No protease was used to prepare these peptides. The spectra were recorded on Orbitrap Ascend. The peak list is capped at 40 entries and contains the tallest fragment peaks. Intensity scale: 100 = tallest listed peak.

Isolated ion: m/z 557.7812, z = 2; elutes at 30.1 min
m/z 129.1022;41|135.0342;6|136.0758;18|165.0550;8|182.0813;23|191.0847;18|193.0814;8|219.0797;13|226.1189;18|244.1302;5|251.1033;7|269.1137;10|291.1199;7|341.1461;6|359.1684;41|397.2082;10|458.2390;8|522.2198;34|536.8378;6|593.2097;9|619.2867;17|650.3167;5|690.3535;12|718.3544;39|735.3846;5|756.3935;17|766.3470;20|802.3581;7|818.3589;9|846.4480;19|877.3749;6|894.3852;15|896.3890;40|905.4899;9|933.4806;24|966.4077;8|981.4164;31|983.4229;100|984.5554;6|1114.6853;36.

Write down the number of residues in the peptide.
It has 9 residues.

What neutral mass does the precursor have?
Neutral mass = 2 × (m/z − 1.00728) = 1113.548 Da.

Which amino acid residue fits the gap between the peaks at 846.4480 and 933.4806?
A gap of 87.0326 fits serine (S), residue mass 87.0320.

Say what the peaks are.
- 182.0813: y1
- 269.1137: y2
- 397.2082: y3
- 756.3935: y6
- 359.1684: b3
- 619.2867: b5
- 718.3544: b6
- 846.4480: b7
- 933.4806: b8
- 251.1033: y2-18
- 458.2390: b8-18^2
- 690.3535: a6
- 905.4899: a8
- 136.0758: Y immonium

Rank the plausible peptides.
RSDPYVKSY (confidence 0.99)
Further peaks fit a co-eluting peptide: MSEDKPQDY, 2+, precursor 556.73. Ions: b2 219.0797, y4 522.2198, y5 650.3167, y7 894.3852, y8 981.4164